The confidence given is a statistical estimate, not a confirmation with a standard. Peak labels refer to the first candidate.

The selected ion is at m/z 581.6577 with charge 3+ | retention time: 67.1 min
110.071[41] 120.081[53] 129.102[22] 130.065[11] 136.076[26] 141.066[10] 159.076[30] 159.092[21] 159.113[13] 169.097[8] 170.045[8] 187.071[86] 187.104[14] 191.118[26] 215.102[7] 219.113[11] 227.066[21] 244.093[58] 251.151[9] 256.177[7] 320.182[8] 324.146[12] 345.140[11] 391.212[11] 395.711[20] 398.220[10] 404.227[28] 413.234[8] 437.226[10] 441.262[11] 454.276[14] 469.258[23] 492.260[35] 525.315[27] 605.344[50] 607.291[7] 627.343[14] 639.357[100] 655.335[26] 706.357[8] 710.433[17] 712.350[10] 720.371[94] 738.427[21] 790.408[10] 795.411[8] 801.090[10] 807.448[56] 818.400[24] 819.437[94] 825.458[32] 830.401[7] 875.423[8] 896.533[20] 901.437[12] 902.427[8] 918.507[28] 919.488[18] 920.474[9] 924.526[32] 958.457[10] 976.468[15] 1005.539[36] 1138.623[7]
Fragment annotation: 120.08 (b2-17^2), 215.10 (int. VD), 256.18 (b2), 320.18 (b6^2), 391.21 (y3), 404.23 (b8-18^2), 413.23 (b8^2), 454.28 (b4), 492.26 (y4), 525.32 (b5), 605.34 (y5), 639.36 (b6), 710.43 (a7), 720.37 (y6), 738.43 (b7), 807.45 (b8-18), 819.44 (y7), 825.46 (b8), 896.53 (a9), 918.51 (y8), 924.53 (b9), 1005.54 (y9), 1138.62 (b11)
Rank 1: RVPTANVSVVDLTCRL
Posterior probability: 99%
Also possible: none close
Intensity explained: 52%
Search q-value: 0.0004
Protein's organism: Homo sapiens
Observed mass: 1741.951 Da

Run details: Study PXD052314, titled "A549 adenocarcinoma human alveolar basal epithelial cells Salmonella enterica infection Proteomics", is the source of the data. Organisms in this study: Escherichia coli and Homo sapiens. These are peptides measured without any protease digest. Spectra were acquired by HCD fragmentation; the instrument was Orbitrap Exploris 480.